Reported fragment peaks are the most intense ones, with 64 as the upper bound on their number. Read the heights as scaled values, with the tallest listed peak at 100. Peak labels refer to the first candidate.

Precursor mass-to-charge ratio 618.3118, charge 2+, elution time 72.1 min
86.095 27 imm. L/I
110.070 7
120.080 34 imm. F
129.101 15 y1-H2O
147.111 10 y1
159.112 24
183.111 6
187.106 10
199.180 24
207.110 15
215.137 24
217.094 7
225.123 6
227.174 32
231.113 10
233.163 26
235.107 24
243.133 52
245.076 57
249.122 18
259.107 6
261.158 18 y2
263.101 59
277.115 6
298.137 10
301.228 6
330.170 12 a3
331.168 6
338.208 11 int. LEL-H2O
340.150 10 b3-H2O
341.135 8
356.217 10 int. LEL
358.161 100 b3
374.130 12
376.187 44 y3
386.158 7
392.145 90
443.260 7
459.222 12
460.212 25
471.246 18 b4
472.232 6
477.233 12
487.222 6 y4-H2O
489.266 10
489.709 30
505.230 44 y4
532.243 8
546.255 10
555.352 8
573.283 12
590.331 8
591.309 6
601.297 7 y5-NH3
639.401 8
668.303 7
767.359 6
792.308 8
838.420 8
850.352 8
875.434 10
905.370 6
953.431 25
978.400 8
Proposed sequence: DLELFIEDNK - good, 95%
Modified residues: none
Elemental formula: C55H86N12O20
Precursor error: +0.7 ppm
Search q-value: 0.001
Neutral mass: 1234.609 Da
Order taken from the database: D1-E3, F5-I6

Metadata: Proteins were digested with trypsin. How were the ions fragmented? By HCD.